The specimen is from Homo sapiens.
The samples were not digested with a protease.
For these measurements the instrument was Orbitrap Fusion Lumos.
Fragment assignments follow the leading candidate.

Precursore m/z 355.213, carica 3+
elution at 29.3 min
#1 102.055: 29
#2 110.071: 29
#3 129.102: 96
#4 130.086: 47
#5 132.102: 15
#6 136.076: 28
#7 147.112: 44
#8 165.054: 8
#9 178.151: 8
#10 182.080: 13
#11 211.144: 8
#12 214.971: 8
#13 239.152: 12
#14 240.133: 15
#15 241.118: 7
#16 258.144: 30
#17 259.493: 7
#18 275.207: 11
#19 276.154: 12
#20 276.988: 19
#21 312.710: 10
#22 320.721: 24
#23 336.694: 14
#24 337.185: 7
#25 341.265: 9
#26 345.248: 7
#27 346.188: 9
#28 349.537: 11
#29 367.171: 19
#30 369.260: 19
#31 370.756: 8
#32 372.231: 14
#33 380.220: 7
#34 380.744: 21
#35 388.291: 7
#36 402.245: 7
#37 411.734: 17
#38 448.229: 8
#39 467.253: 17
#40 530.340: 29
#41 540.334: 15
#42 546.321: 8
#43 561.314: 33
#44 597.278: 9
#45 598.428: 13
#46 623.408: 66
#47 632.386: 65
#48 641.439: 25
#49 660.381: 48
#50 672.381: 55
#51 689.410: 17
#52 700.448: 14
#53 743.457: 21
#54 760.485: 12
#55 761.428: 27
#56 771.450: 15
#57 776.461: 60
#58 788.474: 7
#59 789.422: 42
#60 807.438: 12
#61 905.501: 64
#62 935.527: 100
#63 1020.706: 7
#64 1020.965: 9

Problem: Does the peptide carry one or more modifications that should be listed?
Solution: Negative.

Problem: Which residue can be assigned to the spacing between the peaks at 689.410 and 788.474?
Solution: Peak-to-peak difference 99.064; matches valine (V), residue mass 99.068.

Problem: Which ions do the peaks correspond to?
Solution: 147.112 -> y1 +K, 276.154 -> y2 +E, 935.527 -> y8, 632.386 -> b5, 689.410 -> b6 +G, 788.474 -> b7 +V, 129.102 -> y1-H2O, 130.086 -> y1-NH3, 258.144 -> y2-H2O, 672.381 -> b6-NH3, 336.694 -> b6-NH3++, 771.450 -> b7-NH3, 760.485 -> a7, 349.537 -> parent-NH3+++, 448.229 -> internal RFSG, 102.055 -> immonium E

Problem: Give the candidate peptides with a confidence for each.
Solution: KLRFSGVEK, 99%

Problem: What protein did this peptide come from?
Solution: Zinc finger MYM-type protein 3 (ZMYM3, Q14202), residues 645 to 653.

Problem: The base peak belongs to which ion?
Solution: m/z 935.527 is labelled y8, which refers to the last 8 residues (LRFSGVEK), charge 1+.

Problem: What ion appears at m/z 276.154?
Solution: The signal at m/z 276.154 corresponds to y2, namely the last 2 residues (EK), charge 1+.